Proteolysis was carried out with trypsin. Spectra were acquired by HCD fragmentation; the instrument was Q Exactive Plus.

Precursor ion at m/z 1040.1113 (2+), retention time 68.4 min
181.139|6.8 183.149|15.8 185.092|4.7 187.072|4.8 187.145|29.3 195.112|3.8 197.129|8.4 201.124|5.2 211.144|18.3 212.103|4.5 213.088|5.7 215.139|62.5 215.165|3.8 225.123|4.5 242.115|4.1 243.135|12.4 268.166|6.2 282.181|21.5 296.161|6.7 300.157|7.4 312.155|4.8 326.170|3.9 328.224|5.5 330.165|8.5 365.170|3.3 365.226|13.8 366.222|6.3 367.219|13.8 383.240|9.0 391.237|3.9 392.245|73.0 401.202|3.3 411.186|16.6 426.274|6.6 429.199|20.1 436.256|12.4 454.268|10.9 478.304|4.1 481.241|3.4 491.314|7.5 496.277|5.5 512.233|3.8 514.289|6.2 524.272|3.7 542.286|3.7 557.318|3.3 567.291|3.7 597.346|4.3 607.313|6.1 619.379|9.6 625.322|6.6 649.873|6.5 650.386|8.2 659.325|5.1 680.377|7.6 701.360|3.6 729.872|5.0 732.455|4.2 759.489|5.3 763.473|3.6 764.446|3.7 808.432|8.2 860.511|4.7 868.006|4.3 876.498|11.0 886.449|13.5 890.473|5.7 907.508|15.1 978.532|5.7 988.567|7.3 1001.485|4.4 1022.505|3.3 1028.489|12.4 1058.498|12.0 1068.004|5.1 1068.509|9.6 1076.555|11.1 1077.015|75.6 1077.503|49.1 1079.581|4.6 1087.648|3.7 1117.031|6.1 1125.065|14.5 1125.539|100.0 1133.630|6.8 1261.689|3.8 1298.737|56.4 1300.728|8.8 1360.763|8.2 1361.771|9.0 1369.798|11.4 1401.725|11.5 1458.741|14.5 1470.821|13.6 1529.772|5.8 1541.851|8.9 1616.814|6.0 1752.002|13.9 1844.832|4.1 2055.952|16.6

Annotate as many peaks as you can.
392.245: y4; 491.314: y5 +V; 619.379: y6 +Q; 732.455: y7 +I; 860.511: y8 +Q; 988.567: y9 +Q; 1087.648: y10 +V; 1298.737: y12 +PN; 649.873: y12++; 1470.821: y14 +TA; 1541.851: y15 +A; 1752.002: y17 +PL; 876.498: y17++; 215.139: b2 +TI; 328.224: b3 +I; 197.129: b2-H2O; 763.473: b8-H2O; 187.145: a2; 242.115: PGS internal; 282.181: PLA internal; 454.268: PLATA internal; 567.291: PNVQQ internal; 680.377: PNVQQI internal

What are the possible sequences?
TIIPLATAPNVQQIQVPGSK(+4.03)
Certainty: very strong

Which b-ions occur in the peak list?
b2 and b3.